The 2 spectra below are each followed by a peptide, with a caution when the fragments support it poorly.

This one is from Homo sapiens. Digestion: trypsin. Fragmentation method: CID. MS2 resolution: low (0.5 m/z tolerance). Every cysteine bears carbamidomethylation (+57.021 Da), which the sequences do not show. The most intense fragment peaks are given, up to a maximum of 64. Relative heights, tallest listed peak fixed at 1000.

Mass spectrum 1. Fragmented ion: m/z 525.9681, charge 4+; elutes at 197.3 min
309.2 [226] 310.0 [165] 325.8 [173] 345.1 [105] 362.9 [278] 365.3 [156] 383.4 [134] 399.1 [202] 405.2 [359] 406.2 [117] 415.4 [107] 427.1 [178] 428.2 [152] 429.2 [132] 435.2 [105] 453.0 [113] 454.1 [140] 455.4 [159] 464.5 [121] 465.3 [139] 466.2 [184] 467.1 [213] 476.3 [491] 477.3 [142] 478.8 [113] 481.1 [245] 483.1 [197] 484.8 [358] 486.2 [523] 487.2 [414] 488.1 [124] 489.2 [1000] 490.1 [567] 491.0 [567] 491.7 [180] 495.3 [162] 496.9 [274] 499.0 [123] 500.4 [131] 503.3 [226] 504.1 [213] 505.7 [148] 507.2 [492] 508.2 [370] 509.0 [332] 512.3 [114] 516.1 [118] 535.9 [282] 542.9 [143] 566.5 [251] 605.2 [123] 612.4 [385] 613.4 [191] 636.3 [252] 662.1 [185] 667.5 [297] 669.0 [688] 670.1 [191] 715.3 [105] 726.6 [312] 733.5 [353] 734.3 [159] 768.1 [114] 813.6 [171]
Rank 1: (+42.01)-MASGSCQGCEEDEETLKK
Confidence in the match: 90%
Fragment matches:
y12(2+) 733.5
y13(2+) 813.6
b5 476.3
b6 636.3
b5 13C 477.3

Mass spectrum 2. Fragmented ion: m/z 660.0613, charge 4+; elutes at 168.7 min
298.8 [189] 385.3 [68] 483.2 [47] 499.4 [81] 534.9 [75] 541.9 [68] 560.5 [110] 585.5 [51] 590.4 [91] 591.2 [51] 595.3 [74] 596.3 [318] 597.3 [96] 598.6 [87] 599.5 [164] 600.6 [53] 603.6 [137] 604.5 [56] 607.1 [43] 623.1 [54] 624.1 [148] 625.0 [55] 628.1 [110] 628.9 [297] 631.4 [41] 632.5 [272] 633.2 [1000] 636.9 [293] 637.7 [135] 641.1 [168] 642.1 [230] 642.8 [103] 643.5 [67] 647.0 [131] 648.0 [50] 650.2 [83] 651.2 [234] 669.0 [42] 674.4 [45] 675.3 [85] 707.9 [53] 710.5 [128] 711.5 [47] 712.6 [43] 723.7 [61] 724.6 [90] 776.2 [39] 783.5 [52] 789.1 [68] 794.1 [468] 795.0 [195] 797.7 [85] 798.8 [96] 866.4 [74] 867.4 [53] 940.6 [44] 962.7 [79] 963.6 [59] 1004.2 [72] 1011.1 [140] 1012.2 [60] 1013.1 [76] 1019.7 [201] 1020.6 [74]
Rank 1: VDGIPNDSSDSEM(+15.99)EDKTTANLAALK
Confidence in the match: 45%
Fragment matches:
y14(2+) 776.2
b6 596.3
b6(2+) 298.8
b6 13C 597.3